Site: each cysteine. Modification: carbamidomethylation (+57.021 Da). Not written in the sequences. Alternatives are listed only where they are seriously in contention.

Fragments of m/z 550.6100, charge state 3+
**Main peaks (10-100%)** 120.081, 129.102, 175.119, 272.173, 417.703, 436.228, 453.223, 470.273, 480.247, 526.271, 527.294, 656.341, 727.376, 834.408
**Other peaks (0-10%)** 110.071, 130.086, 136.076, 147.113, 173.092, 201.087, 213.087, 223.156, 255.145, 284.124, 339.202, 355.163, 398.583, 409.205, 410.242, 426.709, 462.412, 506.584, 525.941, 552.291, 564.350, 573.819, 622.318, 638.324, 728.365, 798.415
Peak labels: 175.119 = y1 +R, 272.173 = y2 +P, 470.273 = y4 +PT, 527.294 = y5 +G, 656.341 = y6 +Q[+0.9840], 727.376 = y7 +A, 798.415 = y8 +A, 284.124 = b3 +APD, 480.247 = b5 +PV, 622.318 = b7 +AA, 255.145 = y2-NH3, 638.324 = y6-H2O, 834.408 = b9-H2O, 173.092 = int(TA), 201.087 = int(AE), 213.087 = int(PD), 339.202 = int(PVAA), 355.163 = int(AQ[+0.9840]GP)
Plausible peptides:
* APDPVAAETAAQ[+0.9840]GPTPR (confidence 99%)
Elemental formula: C70H112N20O26; Calculated mass: 1648.8057 Da; Precursor mass error: +1.5 ppm; Share of listed intensity explained: 65%; Cleavages seen: 10 of 16; Protein: Acyl-CoA (8-3)-desaturase (FADS1, O60427); Residues: 2-18; Observed mass: 1648.808 Da

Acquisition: Species: Homo sapiens. The digesting enzyme was trypsin. Fragmentation | HCD.